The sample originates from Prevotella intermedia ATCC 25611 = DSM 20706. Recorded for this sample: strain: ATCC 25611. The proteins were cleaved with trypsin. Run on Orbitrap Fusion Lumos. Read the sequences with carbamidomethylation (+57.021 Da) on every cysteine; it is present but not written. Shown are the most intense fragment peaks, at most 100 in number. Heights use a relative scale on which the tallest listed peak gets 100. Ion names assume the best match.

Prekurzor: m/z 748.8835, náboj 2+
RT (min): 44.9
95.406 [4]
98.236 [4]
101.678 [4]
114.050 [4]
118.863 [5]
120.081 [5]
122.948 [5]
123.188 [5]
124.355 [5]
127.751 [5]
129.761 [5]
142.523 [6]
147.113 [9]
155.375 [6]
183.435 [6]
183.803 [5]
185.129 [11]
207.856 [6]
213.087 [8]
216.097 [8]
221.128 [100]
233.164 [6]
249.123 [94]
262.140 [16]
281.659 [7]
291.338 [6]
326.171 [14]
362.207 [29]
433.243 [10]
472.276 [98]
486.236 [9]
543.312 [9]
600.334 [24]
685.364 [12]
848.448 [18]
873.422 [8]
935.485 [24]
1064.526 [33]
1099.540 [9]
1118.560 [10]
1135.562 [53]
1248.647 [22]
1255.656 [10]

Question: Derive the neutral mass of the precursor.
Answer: The m/z less the proton mass (1.00728), all multiplied by 2, is 1495.752 Da.

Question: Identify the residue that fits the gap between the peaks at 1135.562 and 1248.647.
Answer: The interval measures 113.085 and matches leucine or isoleucine (L/I), residue mass 113.084.

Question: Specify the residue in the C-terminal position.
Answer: It is lysine (K).

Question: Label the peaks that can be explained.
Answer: y1 = 147.113, y2 = 262.140, y4 = 472.276, y5 = 543.312, y6 = 600.334, y8 = 848.448, y9 = 935.485, y10 = 1064.526, y11 = 1135.562, y12 = 1248.647, b2 = 249.123, b3 = 362.207, b4 = 433.243, a2 = 221.128, internal-LA = 185.129, internal-PLD = 326.171, imm F = 120.081

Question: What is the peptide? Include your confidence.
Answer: TFLAESTFGAPLDK
ID confidence: near certain, 99%